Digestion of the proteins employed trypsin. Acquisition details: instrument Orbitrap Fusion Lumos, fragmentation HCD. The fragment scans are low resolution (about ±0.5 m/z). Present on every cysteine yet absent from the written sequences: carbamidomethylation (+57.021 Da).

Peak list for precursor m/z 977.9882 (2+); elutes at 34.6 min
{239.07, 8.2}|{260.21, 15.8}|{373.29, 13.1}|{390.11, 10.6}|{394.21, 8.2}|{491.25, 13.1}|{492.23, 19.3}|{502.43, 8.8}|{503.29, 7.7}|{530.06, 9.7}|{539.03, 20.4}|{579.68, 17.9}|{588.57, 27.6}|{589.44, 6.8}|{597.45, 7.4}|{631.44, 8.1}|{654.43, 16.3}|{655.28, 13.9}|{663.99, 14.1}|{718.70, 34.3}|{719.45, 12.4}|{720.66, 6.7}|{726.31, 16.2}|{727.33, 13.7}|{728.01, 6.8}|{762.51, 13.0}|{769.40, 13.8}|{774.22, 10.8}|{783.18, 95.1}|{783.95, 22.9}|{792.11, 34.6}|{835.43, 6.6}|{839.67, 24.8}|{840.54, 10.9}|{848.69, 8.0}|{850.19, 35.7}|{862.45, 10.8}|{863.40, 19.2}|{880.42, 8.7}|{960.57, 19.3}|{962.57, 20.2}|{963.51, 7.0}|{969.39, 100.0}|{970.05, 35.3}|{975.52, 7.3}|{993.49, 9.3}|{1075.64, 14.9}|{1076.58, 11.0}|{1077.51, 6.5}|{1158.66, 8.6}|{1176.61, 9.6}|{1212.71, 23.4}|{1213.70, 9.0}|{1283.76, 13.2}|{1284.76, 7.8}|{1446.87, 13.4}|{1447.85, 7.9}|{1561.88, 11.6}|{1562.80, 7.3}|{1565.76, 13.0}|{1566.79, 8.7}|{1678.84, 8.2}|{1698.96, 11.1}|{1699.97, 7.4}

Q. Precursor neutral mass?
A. The calculation (m/z − 1.00728) × 2 returns 1953.962 Da.

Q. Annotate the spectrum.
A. 239.07 b2-H2O | 260.21 y2 | 373.29 y3 | 394.21 b3 | 491.25 b4-H2O | 492.23 b4-NH3 | 502.43 y4 | 597.45 b10^2 | 631.44 y5 | 726.31 b6-NH3 | 762.51 y6 | 792.11 b13^2 | 850.19 y14^2 | 862.45 b7-H2O | 863.40 b7-NH3 | 880.42 b7 | 962.57 y8 | 963.51 y8 M+1 | 969.39 precursor-H2O^2 | 975.52 b8-H2O | 993.49 b8 | 1075.64 y9 | 1176.61 b10-NH3 | 1212.71 y10 | 1213.70 y10 M+1 | 1283.76 y11 | 1284.76 y11 M+1 | 1446.87 y12 | 1447.85 y12 M+1 | 1561.88 y13 | 1562.80 y13 M+1 | 1565.76 b13-NH3 | 1566.79 b13-NH3 M+1 | 1678.84 b14-NH3 | 1698.96 y14 | 1699.97 y14 M+1

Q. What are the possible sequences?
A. {"QQHDYAHITVMEELIK": 0.99}